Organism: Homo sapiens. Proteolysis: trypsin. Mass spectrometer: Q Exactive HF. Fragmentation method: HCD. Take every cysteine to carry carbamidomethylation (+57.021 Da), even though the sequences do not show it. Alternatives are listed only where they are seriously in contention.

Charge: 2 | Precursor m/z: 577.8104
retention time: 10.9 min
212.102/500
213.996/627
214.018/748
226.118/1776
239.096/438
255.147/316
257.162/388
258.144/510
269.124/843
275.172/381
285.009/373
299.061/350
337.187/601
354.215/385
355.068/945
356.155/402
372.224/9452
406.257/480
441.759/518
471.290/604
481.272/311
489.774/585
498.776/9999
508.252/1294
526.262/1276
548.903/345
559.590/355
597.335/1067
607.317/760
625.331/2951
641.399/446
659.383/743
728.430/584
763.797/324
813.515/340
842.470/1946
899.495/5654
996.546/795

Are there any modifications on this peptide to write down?
The answer is yes: acetylation on K8.

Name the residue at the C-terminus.
Lysine, written K.

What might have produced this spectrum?
1) SAPGGGSK[Acetyl]VPQK (near certain)

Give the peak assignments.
{"internal PGG": 212.10, "internal PQ": 226.12, "y2-H2O": 257.16, "y2-NH3": 258.14, "internal PGGG": 269.12, "y2": 275.17, "y3-H2O": 354.22, "internal PGGGS": 356.16, "y3": 372.22, "y4": 471.29, "y10-H2O++": 489.77, "y10++": 498.78, "internal PGGGSK[Acetyl]": 526.26, "y5": 641.40, "y6": 728.43, "y8": 842.47, "y9": 899.50, "y10": 996.55}

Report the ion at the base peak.
m/z 498.776 is y10++: the last 10 residues (PGGGSKVPQK), charge 2+.

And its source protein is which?
Nucleophosmin (NPM1, P06748), residues 143 to 154.

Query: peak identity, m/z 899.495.
The identity of the m/z 899.495 peak is y9: the last 9 residues (GGGSKVPQK), charge 1+.

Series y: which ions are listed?
y2, y3, y4, y5, y6, y8, y9 and y10.